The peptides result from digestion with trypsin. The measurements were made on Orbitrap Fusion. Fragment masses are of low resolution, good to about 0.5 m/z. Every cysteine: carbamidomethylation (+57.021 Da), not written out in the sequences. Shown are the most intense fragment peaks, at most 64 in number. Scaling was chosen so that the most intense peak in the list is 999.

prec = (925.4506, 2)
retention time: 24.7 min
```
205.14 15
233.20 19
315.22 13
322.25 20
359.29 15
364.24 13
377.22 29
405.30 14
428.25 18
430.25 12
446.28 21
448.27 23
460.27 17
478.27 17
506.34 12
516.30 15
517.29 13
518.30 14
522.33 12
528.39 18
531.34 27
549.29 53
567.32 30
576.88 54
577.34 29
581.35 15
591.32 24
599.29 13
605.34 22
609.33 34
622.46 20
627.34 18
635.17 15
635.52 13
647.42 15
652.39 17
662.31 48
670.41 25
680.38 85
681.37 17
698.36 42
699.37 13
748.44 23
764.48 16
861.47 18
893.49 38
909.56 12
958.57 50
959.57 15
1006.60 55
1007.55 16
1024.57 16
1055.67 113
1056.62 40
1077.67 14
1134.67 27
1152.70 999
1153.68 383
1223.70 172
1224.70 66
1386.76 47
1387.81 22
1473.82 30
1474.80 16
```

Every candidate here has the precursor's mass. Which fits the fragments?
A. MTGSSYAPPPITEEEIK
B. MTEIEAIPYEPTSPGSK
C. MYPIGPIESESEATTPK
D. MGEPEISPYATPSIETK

Selected: A, MTGSSYAPPPITEEEIK. Match counts for b and y ions: 16 for A, 2 for B, 2 for C and 3 for D.

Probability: 0.99
Fragment assignments: y10+ = 1152.70 | y10+ M+1 = 1153.68 | y11+ = 1223.70 | y9+ = 1055.67 | b7-H2O+ = 680.38 | y11+ M+1 = 1224.70 | y10++ = 576.88 | y8+ = 958.57 | y12+ = 1386.76 | b7+ = 698.36 | y9+ M+1 = 1056.62 | b6-H2O+ = 609.33 | y13+ = 1473.82 | b4+ = 377.22 | y10-H2O+ = 1134.67 | a7+ = 670.41 | y6+ = 748.44 | y12+ M+1 = 1387.81 | b5-H2O+ = 446.28 | b7-H2O+ M+1 = 681.37 | y13+ M+1 = 1474.80 | y8+ M+1 = 959.57 | y5+ = 647.42 | y4+ = 518.30 | b7+ M+1 = 699.37